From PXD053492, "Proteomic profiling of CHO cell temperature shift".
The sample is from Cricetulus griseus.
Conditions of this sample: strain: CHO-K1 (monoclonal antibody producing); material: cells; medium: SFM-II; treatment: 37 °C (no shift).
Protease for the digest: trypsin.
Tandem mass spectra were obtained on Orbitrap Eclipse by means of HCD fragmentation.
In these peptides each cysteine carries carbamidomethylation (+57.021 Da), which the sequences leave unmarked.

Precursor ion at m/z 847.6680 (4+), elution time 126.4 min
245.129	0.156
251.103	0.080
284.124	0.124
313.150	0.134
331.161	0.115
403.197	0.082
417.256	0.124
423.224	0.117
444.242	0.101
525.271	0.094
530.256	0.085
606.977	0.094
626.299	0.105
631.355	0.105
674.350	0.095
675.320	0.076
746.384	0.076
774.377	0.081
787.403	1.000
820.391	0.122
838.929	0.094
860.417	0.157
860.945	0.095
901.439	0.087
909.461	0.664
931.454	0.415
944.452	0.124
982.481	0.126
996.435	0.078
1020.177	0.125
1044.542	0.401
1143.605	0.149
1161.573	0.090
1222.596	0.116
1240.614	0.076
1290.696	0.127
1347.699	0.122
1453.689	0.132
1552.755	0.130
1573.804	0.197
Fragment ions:
m/z 245.13: internal PF
m/z 284.12: internal PEG
m/z 313.15: b3-H2O
m/z 331.16: b3
m/z 417.26: y3
m/z 444.24: b4
m/z 525.27: y14+++
m/z 530.26: internal PEGFV
m/z 631.36: y5
m/z 674.35: y12++
m/z 746.38: y6
m/z 774.38: y21+++
m/z 787.40: y14++
m/z 860.42: y7
m/z 860.95: y15++
m/z 901.44: y24+++
m/z 909.46: y16++
m/z 931.45: y8
m/z 944.45: y25+++
m/z 1044.54: y9
m/z 1143.61: y10
m/z 1290.70: y11
m/z 1347.70: y12
m/z 1453.69: b13-H2O
m/z 1552.76: b14-H2O
m/z 1573.80: y14
ID: TTQLIEMLHADMSVPFPEGFVIANDVDNKR
Assignment confidence: 99%
Explained intensity: 79% | Observed mass: 3386.643 Da | Order not shown by the fragments: T1-Q3, M7-H9, A10-V14, P17-E18, V26-D27, N28-R30